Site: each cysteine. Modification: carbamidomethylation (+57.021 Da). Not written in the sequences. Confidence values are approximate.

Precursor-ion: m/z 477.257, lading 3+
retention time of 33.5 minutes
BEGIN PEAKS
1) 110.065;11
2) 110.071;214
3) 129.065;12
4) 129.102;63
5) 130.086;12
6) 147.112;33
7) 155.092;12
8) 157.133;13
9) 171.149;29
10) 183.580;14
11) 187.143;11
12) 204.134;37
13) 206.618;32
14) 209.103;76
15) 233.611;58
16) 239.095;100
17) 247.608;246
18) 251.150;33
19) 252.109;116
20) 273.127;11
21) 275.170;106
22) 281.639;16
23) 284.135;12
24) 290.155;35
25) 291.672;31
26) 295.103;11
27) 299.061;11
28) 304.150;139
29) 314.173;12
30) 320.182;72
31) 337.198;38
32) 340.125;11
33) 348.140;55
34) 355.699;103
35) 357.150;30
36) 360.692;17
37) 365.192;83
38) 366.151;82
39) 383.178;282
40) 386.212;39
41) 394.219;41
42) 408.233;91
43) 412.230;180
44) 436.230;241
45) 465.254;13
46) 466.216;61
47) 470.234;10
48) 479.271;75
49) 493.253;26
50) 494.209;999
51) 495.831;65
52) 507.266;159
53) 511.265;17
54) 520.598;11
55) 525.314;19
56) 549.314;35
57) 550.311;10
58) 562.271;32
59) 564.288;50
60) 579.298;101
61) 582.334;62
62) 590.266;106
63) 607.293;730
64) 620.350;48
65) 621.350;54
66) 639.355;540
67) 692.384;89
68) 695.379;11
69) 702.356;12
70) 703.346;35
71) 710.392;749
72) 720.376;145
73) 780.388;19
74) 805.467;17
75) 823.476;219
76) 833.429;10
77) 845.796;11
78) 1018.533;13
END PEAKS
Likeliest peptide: HNNQLLAGGLHAGK
Certainty: 0.99
Monoisotopic mass: 1428.7586 Da; Share of listed intensity explained: 78%; Bond coverage: 12 of 13; Protein's organism: Homo sapiens; Measured neutral mass: 1428.749 Da; Residues whose order the peaks leave open: H1-N2
Fragment assignments: 110.071 Imm-H | 129.065 internal-AG | 129.102 y1-H2O | 130.086 y1-NH3 | 147.112 y1 | 183.580 b3²⁺ | 204.134 y2 | 206.618 y4²⁺ | 209.103 internal-HA | 239.095 b4-NH3²⁺ | 247.608 b4²⁺ | 251.150 internal-LH | 252.109 b2 | 275.170 y3 | 291.672 y6²⁺ | 304.150 b5²⁺ | 320.182 y7²⁺ | 348.140 b3-H2O | 355.699 y8²⁺ | 357.150 internal-NNQ | 360.692 b6²⁺ | 365.192 internal-GGLH | 366.151 b3 | 394.219 y4-H2O | 412.230 y4 | 466.216 a4 | 470.234 internal-NNQL | 494.209 b4 | 525.314 y5 | 579.298 a5 | 582.334 y6 | 590.266 b5-NH3 | 607.293 b5 | 639.355 y7 | 692.384 a6 | 703.346 b6-NH3 | 710.392 y8 | 720.376 b6 | 823.476 y9 | 1018.533 b10

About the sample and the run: The origin of the sample is Homo sapiens. The fragments were produced by HCD.